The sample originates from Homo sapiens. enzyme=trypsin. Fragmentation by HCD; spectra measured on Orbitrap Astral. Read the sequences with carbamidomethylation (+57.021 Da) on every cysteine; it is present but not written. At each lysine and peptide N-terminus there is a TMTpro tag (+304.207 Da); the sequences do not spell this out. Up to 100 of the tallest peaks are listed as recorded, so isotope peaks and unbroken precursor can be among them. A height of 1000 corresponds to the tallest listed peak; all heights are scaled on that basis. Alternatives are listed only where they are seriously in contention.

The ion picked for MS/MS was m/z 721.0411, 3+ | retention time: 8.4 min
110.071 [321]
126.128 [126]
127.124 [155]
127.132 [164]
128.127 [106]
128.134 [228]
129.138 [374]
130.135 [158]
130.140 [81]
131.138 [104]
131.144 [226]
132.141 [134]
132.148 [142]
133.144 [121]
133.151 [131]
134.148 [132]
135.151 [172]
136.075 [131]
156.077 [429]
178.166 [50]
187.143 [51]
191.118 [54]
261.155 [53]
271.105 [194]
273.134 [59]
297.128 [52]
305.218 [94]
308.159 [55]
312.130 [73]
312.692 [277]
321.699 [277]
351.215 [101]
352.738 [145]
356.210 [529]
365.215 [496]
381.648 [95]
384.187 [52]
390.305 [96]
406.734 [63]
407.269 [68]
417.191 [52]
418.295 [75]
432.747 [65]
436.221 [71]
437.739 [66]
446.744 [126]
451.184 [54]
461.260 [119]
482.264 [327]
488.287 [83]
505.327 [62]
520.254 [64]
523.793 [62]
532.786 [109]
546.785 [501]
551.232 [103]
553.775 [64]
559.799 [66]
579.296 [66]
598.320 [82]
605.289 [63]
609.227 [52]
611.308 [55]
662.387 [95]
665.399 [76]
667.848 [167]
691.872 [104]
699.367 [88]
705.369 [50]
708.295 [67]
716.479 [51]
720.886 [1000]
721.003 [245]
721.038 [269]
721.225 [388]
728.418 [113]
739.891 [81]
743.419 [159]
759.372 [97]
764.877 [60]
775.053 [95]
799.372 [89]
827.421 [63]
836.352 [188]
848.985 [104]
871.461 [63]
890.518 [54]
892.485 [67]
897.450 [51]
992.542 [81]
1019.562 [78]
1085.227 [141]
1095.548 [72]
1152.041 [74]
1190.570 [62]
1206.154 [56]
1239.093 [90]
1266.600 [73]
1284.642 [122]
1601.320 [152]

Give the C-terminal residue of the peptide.
H, that is, histidine.

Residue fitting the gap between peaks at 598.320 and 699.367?
The observed gap, 101.047, agrees with the residue mass of threonine (T), 101.048.

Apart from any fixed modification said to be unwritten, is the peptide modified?
Negative.

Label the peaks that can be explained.
156.077 -> y1 | 271.105 -> y2 | 384.187 -> y3 | 598.320 -> y5 | 699.367 -> y6 | 827.421 -> y7 | 418.295 -> b1 | 505.327 -> b2 | 321.699 -> b3++ | 365.215 -> b4++ | 892.485 -> b5 | 446.744 -> b5++ | 482.264 -> b6++ | 546.785 -> b7++ | 667.848 -> b9++ | 312.692 -> b3-H2O++ | 356.210 -> b4-H2O++ | 437.739 -> b5-H2O++ | 390.305 -> a1 | 721.038 -> p+++ | 312.130 -> int SHS | 451.184 -> int SYAE | 110.071 -> imm(H) | 136.075 -> imm(Y) | 126.128 -> reporter | 127.124 -> reporter | 127.132 -> reporter | 128.127 -> reporter | 128.134 -> reporter | 129.138 -> reporter | 130.135 -> reporter | 130.140 -> reporter | 131.138 -> reporter | 131.144 -> reporter | 132.141 -> reporter | 132.148 -> reporter | 133.144 -> reporter | 133.151 -> reporter | 134.148 -> reporter | 135.151 -> reporter

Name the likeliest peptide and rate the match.
- ISHSYAEIEQTITLDH	0.99

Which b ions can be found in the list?
b1, b2, b3, b4, b5, b6, b7 and b9.

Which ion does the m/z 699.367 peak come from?
The identity of the m/z 699.367 peak is y6: the last 6 residues (TITLDH), charge 1+.

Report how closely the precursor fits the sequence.
Compared with the calculated m/z (721.0414), the error amounts to -0.4 ppm.

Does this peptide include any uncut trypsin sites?
There are none.